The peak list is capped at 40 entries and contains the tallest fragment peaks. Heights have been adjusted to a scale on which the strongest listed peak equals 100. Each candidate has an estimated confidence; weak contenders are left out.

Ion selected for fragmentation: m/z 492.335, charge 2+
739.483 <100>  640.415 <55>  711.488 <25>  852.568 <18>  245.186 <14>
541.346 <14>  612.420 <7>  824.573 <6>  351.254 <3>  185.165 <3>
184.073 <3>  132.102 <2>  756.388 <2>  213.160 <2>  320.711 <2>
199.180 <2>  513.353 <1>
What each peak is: 132.102 (y1); 185.165 (internal-LV-CO); 213.160 (internal-LV); 245.186 (y2); 320.711 (b6^2); 513.353 (a5); 541.346 (b5); 612.420 (a6); 640.415 (b6); 711.488 (a7); 739.483 (b7); 824.573 (a8); 852.568 (b8)
Proposed peptide: RLASLVVLL
How sure: 98%
Protein's organism: Homo sapiens

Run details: Species of origin: Homo sapiens. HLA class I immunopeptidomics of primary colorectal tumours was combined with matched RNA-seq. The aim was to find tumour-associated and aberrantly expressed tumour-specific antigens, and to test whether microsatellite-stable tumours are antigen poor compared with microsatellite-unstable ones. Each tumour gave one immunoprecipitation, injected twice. Sample conditions: material: primary tumor tissue (rectum); clinical group: rectum adenocarcinoma; extract: HLA class I peptides (W6/32 immunoprecipitation). The peptides went into the measurement without being digested by a protease. Which instrument? Orbitrap Ascend.